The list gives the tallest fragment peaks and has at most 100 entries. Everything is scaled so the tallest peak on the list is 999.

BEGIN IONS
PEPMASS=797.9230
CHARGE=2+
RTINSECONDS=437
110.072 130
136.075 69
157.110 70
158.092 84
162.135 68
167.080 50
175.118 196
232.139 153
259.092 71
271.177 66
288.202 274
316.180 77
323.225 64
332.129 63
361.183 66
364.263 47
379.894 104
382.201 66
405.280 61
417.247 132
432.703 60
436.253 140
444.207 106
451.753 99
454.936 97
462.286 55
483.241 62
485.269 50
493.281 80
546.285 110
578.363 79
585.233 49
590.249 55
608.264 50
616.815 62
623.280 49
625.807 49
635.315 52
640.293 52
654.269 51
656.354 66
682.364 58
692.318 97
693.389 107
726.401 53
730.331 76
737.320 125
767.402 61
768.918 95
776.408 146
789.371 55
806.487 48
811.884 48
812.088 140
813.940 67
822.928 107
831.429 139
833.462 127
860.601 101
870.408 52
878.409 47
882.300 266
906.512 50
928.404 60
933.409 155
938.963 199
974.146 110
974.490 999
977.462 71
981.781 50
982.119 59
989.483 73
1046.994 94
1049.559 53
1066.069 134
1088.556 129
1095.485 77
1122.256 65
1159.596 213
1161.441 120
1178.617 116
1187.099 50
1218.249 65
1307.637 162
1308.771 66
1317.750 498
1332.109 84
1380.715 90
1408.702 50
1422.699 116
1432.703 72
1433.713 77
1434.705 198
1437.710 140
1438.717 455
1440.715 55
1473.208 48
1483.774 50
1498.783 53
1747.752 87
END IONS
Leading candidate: (+304.21)-MGLSLNEEEIR, very strong, 99%
PTMs: a TMTpro tag on the N-terminus
Formula: C61[13C]7H116N16[15N]2O23S
Calculated monoisotopic mass: 1593.8357 Da
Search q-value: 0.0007
Protein: Syntenin-1 (SDCBP, O00560)
Residues: 57-67
Measured neutral mass: 1593.831 Da
Specificity: one end was not made by the enzyme
Residues whose order the peaks leave open: N6-E7
What each peak is:
| m/z | ion |
|---|---|
| 158.092 | y1-NH3 |
| 175.118 | y1 |
| 271.177 | y2-NH3 |
| 288.202 | y2 |
| 417.247 | y3 |
| 436.253 | b1 |
| 493.281 | b2 |
| 546.285 | y4 |
| 578.363 | a3 |
| 693.389 | b4 |
| 789.371 | y6 |
| 806.487 | b5 |
| 989.483 | y8 |
| 1049.559 | b7 |
| 1159.596 | y10 |
| 1178.617 | b8 |
| 1307.637 | b9 |

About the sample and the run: Sample species: Homo sapiens. Protease: trypsin. The instrument in this experiment was Orbitrap Astral; ions were fragmented by HCD.